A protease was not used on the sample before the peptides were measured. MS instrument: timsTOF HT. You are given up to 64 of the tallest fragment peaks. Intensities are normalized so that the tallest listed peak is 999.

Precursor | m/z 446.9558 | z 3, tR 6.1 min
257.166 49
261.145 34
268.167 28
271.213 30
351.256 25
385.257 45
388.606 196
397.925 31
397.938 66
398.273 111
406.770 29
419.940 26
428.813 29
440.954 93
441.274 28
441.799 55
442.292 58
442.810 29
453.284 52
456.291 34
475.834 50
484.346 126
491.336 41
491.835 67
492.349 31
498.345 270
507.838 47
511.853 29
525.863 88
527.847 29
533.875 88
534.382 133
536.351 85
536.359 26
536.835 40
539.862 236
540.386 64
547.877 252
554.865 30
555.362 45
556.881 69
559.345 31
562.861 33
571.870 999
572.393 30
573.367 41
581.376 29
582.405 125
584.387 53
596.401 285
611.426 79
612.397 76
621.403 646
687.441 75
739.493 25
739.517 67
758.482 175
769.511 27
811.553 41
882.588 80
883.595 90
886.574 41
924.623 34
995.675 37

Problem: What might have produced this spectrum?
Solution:
1) PVAGKKAKKGILE | secure, 99%

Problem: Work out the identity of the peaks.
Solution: 261.145 -> y2; 268.167 -> b3; 385.257 -> internal-AGKK; 440.954 -> p-H2O+++; 441.274 -> p-NH3+++; 453.284 -> b5; 507.838 -> y9++; 536.351 -> y10++; 539.862 -> b11++; 559.345 -> y5; 562.861 -> y11-H2O++; 571.870 -> y11++; 581.376 -> b6; 596.401 -> b12++; 612.397 -> y12-H2O++; 621.403 -> y12++; 687.441 -> y6; 758.482 -> y7; 886.574 -> y8

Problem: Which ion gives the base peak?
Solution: m/z 571.870 is assigned as y11++, that is, the last 11 residues (AGKKAKKGILE), charge 2+.